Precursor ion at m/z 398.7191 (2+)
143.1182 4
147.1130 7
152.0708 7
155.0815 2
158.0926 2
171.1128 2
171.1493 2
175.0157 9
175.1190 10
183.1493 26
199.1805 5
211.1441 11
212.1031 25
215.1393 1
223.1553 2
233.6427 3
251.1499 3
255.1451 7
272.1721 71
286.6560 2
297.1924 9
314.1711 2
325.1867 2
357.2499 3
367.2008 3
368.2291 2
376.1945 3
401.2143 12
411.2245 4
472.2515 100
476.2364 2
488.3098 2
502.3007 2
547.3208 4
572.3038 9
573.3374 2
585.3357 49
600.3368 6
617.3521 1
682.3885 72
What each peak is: [(155.0815, "GP internal"), (158.0926, "y1-NH3"), (175.1190, "y1"), (183.1493, "PL-CO internal"), (211.1441, "PL internal"), (212.1031, "b3"), (255.1451, "y2-NH3"), (272.1721, "y2"), (297.1924, "a4"), (314.1711, "LAE internal"), (325.1867, "b4"), (401.2143, "y3"), (411.2245, "PLAE internal"), (472.2515, "y4"), (585.3357, "y5"), (682.3885, "y6")]
Best hit: GGPLAEPR (prob. 99%)
Mods: none
Calculated monoisotopic mass: 795.4239 Da
Error: -0.3 ppm
Intensity explained: 82%
Backbone bonds with an ion: 6 of 7
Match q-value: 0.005
Source protein: Cleavage stimulation factor subunit 2 (Cstf2, Q8BIQ5)
Organism: Mus musculus
Neutral mass: 795.424 Da

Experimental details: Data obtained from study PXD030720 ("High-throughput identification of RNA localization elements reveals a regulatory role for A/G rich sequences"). Taxon: Mus musculus. Recorded for this sample: material: RNA pull-down eluate from differentiated neuronal cell lysate; extract: desthiobiotinylated RNA affinity purification. Protein cleavage by trypsin. The instrument in this experiment was Q Exactive HF. The peak lists were processed by MaxQuant, which moves fragments of known charge to their 1+ m/z.